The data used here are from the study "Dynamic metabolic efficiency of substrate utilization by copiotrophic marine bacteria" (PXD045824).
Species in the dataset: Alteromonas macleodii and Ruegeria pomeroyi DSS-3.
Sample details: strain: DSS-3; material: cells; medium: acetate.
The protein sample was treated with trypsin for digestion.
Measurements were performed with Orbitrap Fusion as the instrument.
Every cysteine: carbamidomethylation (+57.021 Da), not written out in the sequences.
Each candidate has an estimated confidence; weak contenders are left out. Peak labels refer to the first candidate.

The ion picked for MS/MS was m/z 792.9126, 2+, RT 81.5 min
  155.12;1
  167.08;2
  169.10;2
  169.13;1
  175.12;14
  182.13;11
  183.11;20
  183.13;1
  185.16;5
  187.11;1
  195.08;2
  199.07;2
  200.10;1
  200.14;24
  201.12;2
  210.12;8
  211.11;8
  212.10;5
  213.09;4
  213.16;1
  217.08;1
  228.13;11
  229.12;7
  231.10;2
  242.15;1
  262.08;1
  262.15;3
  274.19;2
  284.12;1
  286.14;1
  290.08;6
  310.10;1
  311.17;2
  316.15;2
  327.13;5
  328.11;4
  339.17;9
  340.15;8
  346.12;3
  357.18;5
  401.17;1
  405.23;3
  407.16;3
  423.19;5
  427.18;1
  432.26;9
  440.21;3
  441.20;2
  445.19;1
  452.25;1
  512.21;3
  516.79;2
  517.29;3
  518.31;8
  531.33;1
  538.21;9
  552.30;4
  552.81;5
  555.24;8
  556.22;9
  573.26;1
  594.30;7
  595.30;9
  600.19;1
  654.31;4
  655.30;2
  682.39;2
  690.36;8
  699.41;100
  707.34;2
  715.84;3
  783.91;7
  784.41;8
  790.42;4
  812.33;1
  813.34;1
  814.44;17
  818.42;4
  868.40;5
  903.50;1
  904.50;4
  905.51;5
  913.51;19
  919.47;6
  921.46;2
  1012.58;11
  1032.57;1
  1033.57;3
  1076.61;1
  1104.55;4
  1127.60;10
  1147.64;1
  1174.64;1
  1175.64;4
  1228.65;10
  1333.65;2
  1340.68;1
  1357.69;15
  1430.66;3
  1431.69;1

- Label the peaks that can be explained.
  169.10 int PA | 175.12 y1 | 183.11 int LS-H2O | 199.07 int TD-H2O | 200.14 a2 | 201.12 int LS | 210.12 b2-H2O | 211.11 b2-NH3 | 213.09 int DP | 217.08 int TD | 228.13 b2 | 229.12 int VE | 231.10 int ET | 262.15 y2 | 284.12 int DPA | 316.15 int TDV | 328.11 int ETD-H2O | 339.17 b3-H2O | 340.15 b3-NH3 | 346.12 int ETD | 357.18 b3 | 432.26 y4 | 440.21 b4-H2O | 441.20 b4-NH3 | 445.19 int VETD | 531.33 y5 | 555.24 b5-H2O | 556.22 b5-NH3 | 573.26 b5 | 654.31 b6-H2O | 655.30 b6-NH3 | 682.39 y7-NH3 | 699.41 y7 | 783.91 precursor-H2O 2+ | 784.41 precursor-NH3 2+ | 814.44 y8 | 868.40 b8-H2O | 913.51 y9 | 1012.58 y10 | 1127.60 y11 | 1228.65 y12 | 1357.69 y13

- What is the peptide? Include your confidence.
  QVETDVVDPAVGLSR
Confidence: confident
Probably co-isolated: IVDDDGNTLPNDGQTQGDLMVR, charge 3, m/z 791.70; its peaks: 213.16 b2 | 274.19 y2 | 405.23 y3 | 518.31 y4 | 690.36 y6 | 818.42 y7 | 919.47 y8 | 1104.55 y10 | 1430.66 y13